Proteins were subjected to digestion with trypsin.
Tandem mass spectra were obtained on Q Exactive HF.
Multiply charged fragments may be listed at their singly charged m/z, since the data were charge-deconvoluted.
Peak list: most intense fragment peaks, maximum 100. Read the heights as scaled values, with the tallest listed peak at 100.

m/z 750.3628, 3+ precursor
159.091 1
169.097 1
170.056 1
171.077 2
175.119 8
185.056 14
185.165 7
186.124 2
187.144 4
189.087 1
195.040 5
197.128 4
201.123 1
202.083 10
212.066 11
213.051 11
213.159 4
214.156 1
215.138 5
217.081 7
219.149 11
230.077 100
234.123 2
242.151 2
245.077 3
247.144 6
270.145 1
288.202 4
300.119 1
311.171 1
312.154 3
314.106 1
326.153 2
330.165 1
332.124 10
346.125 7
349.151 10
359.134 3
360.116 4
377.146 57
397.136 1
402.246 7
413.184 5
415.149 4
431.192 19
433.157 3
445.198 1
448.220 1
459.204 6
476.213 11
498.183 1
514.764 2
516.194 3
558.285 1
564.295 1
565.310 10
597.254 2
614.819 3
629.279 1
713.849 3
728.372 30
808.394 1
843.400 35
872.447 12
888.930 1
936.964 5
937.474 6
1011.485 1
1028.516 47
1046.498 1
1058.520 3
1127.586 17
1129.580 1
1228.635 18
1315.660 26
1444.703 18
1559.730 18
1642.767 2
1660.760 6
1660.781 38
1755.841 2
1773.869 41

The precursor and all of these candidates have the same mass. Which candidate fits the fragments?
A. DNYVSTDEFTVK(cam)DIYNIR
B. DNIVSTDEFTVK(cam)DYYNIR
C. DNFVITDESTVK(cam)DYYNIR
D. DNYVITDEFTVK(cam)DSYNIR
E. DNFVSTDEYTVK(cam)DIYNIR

Final answer: C, DNFVITDESTVK(cam)DYYNIR. b and y ion matches: 5 for A, 13 for B, 21 for C, 5 for D and 9 for E.

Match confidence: 90%
Fragment assignments: 230.077 b2, 377.146 b3, 1028.516 y7, 1773.869 y14, 1660.781 y13, 843.400 y6, 728.372 y5, 1315.660 y10, 1228.635 y9, 1559.730 y12, 1444.703 y11, 1127.586 y8, 212.066 b2-H2O, 213.051 b2-NH3, 476.213 b4, 219.149 int(FV-CO), 202.083 a2, 565.310 y4, 349.151 a3, 175.119 y1, 346.125 int(TDE), 402.246 y3, 217.081 int(TD), 185.165 int(VI-CO), 937.474 y15^2+ 13C, 247.144 int(FV), 215.138 int(IT), 936.964 y15^2+, 360.116 b3-NH3, 187.144 int(IT-CO), 288.202 y2, 197.128 int(IT-H2O), 213.159 int(VI), 245.077 int(DE), 1058.520 y17-H2O^2+, 713.849 y11-H2O^2+, 614.819 y9^2+, 359.134 b3-H2O, 433.157 int(TDES), 312.154 int(ITD-H2O), 514.764 y7^2+, 171.077 int(ST-H2O), 1642.767 y13-H2O, 1755.841 y14-H2O, 330.165 int(ITD), 189.087 int(ST), 201.123 int(TV), 564.295 y8^2+, 1011.485 y7-NH3, 448.220 a4